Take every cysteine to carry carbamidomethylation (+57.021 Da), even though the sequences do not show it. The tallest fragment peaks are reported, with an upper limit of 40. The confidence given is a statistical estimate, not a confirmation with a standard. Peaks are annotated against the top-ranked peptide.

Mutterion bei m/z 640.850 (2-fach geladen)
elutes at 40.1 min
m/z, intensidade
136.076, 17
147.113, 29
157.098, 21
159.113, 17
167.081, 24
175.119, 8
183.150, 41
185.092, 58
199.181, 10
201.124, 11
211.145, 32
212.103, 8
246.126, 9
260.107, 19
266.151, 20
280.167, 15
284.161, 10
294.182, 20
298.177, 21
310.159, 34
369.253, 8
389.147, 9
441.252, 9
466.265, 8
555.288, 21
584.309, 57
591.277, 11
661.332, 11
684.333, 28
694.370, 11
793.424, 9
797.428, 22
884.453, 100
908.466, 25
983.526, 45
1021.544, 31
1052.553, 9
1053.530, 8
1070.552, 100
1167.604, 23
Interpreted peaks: 147.113 [y1], 294.182 [y2], 441.252 [y3], 555.288 [y4], 684.333 [y5], 797.428 [y6], 884.453 [y7], 983.526 [y8], 1070.552 [y9], 1167.604 [y10], 584.309 [y10++], 211.145 [b2], 298.177 [b3], 1052.553 [y9-H2O], 1053.530 [y9-NH3], 280.167 [b3-H2O], 466.265 [b5-H2O], 183.150 [a2], 157.098 [internal PS-CO], 167.081 [internal PS-H2O], 185.092 [internal PS], 201.124 [internal SL], 266.151 [internal PSV-H2O], 284.161 [internal PSV]
Match: LPSVSLENFFK - 0.99
PTMs: none | Chemical formula: C61H93N13O17 | Intensity explained: 76% | Bond coverage: 10 of 10 | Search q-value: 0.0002

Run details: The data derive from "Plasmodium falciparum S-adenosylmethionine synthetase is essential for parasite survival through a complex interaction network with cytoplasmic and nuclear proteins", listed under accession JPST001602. The study characterises S-adenosylmethionine synthetase (PfSAMS) of Plasmodium falciparum with a conditional knockdown and proximity-dependent biotin identification (BioID). Parasite lines expressing PfSAMS fused to GFP-BirA were biotin-labelled, and biotinylated proteins from schizonts or gametocytes were enriched on streptavidin and compared with controls to define the PfSAMS interaction network. Biotin labelling (50 µM); streptavidin bead enrichment; SP3 tryptic digestion; nanoLC on HSS-T3 C18 with a 40-min gradient; Orbitrap Exploris 480 positive-mode DDA Top10; label-free quantification in MaxQuant; three technical replicates. Sample conditions: organism: Plasmodium falciparum; strain: NF54; extract: streptavidin pull-down of biotinylated proteins; method: nanoLC-MS/MS Orbitrap Exploris 480 DDA positive mode. Proteins were proteolysed with trypsin. Fragmentation was carried out by HCD.